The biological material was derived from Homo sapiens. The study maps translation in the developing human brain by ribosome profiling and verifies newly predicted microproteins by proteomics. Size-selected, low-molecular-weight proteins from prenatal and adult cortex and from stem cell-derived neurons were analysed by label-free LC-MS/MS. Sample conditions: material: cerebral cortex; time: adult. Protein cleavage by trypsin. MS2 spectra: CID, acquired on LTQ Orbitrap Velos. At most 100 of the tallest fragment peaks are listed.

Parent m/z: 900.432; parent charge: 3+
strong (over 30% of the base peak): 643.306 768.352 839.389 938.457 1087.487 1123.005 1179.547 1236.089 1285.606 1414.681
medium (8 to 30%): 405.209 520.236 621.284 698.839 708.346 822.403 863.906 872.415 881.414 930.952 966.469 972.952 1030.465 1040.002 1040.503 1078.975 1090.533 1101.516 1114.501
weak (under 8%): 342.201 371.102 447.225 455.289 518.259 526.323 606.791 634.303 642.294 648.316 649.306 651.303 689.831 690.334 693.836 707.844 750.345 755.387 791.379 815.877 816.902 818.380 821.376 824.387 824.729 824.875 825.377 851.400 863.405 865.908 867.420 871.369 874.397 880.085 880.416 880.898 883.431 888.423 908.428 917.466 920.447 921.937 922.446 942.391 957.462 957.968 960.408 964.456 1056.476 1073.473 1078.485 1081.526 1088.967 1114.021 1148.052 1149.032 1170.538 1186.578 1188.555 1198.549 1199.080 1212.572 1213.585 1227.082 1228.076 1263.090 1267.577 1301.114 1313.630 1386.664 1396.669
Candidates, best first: {"VEIIANDQ(+0.98)GN(+0.98)RTTPSYVAFTDTER": 0.50, "VEILANDQ(+0.98)GN(+0.98)RTTPSYVAFTDTER": 0.50}
Mass alone cannot separate the I and L versions.
Matched peaks, assuming the first: 839.389 = y7, 1123.005 = y20 2+, 768.352 = y6, 1285.606 = y11, 1179.547 = y21 2+, 643.306 = y11 2+, 1087.487 = y19 2+, 938.457 = y8, 1414.681 = b13, 1236.089 = y22 2+, 621.284 = y5, 698.839 = b13-H2O 2+, 966.469 = b18 2+, 1101.516 = y9, 1114.501 = y20-NH3 2+, 972.952 = y17 2+, 1030.465 = y18 2+, 520.236 = y4, 930.952 = b17 2+, 1040.503 = b19 2+ isotope, 822.403 = y14 2+, 1090.533 = b20 2+, 872.415 = b16-H2O 2+, 1078.975 = y19-NH3 2+, 405.209 = y3, 708.346 = b13 2+ isotope, 881.414 = b16 2+, 1040.002 = b19 2+, 1188.555 = y10, 922.446 = b17-NH3 2+, 342.201 = b3, 957.968 = b18-NH3 2+, 750.345 = y6-H2O, 821.376 = y7-H2O, 1170.538 = y10-H2O, 634.303 = y11-H2O 2+, 707.844 = b13 2+, 1078.485 = y19-H2O 2+, 693.836 = y12 2+, 957.462 = b18-H2O 2+, 1396.669 = b13-H2O, 1056.476 = b10, 1313.630 = b12, 447.225 = internal-PSYV, 1213.585 = b11 isotope, 908.428 = y16 2+, 920.447 = y8-H2O, 1212.572 = b11, 526.323 = b5, 1386.664 = y12, 921.937 = b17-H2O 2+, 455.289 = b4, 1227.082 = y22-H2O 2+, 606.791 = b11 2+, 518.259 = internal-PSYVA, 1081.526 = b20-H2O 2+, 755.387 = b7, 1263.090 = b23 2+, 648.316 = b12-H2O 2+, 1148.052 = b21 2+, 791.379 = b15-NH3 2+